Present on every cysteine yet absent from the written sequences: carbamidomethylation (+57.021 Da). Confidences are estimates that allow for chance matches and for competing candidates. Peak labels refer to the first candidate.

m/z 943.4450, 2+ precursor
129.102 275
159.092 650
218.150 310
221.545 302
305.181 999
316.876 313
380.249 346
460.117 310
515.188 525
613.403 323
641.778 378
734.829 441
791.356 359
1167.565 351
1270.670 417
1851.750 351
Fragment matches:
218.150: y2
305.181: y3
515.188: b4
641.778: b11^2
791.356: b13^2
129.102: y1-H2O
159.092: Imm-W
Proposed peptide: DFHDTHSNLSQWLSAK
Probability correct: 0.90
Other contenders: none close
Modifications: none; Elemental formula: C83H120N24O27; Precursor mass error: -0.0 ppm; Bonds covered: 4 of 15; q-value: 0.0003; Order not shown by the fragments: D1-D4, T5-Q11, W12-L13, A15-K16

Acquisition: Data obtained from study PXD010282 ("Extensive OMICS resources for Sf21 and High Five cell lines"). The study covers Spodoptera frugiperda and Trichoplusia ni. The digestion used trypsin. Fragment peaks have been charge-reduced to 1+ wherever their charge could be determined.